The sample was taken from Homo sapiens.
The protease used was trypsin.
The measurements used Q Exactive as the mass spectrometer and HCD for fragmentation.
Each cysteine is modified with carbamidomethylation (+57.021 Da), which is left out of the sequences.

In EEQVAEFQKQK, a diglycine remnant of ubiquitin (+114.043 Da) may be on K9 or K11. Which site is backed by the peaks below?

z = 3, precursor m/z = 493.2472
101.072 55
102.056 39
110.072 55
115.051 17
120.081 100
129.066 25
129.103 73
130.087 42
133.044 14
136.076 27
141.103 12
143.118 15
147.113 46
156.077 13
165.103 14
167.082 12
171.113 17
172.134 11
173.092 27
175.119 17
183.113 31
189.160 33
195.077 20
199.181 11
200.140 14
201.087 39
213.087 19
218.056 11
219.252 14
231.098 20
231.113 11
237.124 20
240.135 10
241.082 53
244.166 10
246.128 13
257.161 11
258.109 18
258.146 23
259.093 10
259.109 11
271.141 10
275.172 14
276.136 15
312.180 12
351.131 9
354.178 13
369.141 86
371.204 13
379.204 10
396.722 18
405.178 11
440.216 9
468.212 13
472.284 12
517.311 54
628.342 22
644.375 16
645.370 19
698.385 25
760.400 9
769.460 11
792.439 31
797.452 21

Localized to K9: EEQVAEFQK(+114.04)QK. When tested against y1+ at 147.113 and y2+ at 275.172, the placement at K9 holds and the placement at K11 does not.

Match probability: 0.99
Peak assignments: 120.081 imm F, 369.141 b3-H2O+, 129.103 y1-H2O+, 101.072 imm Q, 517.311 y3+, 241.082 b2-H2O+, 147.113 y1+, 130.087 y1-NH3+, 102.056 a1+, 792.439 y5+, 258.146 y2-NH3+, 628.342 y4-NH3+, 231.098 a2+, 645.370 y4+, 396.722 y5++, 275.172 y2+, 468.212 b4-H2O+, 257.161 y2-H2O+, 405.178 internal EFQ, 259.093 b2+